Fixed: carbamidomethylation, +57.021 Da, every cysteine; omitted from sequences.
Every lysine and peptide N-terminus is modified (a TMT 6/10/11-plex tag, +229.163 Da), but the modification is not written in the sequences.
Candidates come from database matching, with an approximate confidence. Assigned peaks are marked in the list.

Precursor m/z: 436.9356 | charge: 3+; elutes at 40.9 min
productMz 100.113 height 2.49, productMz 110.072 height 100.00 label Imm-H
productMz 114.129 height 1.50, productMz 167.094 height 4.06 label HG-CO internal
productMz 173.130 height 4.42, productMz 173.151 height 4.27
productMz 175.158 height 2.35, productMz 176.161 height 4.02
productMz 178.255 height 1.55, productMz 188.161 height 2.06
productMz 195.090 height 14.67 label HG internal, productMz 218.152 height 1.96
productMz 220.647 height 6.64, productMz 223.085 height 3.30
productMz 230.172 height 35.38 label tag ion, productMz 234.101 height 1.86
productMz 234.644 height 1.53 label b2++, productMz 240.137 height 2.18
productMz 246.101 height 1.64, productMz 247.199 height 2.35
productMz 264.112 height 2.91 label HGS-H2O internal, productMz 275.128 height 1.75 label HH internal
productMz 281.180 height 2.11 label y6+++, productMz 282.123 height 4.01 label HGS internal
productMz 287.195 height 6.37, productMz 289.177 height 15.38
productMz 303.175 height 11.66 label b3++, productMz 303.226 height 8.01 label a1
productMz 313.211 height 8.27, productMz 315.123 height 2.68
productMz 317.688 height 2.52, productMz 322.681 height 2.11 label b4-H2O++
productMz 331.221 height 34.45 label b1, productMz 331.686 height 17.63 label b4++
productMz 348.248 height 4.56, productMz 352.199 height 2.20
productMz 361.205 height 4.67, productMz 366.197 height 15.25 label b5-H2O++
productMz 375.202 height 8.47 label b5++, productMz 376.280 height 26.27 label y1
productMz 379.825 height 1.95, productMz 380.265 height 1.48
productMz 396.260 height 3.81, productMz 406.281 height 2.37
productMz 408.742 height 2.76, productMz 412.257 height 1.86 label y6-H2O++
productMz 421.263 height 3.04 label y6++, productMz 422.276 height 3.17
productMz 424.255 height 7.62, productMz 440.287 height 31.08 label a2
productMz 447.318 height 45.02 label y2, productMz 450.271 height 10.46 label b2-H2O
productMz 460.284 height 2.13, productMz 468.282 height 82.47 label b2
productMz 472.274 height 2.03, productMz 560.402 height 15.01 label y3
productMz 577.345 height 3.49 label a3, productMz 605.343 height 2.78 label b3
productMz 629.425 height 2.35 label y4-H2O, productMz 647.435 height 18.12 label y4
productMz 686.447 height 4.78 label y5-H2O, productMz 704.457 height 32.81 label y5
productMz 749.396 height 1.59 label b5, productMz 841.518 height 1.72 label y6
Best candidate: THHGSLAK
Match confidence: 99%
Modified residues: only the fixed ones; Error: +10.2 ppm; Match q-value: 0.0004; From protein: DEAD/H associated domain protein (Dhaf_1574, B8FP99); Observed mass: 1307.785 Da

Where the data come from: Origin (species): Desulfitobacterium hafniense DCB-2. The sample: strain: DCB-2; material: cells; extract: OFF-Gel peptide fraction; fraction: 12. Proteins were digested with trypsin. The fragmentation method was HCD, and the measurements were made on Orbitrap Fusion Lumos.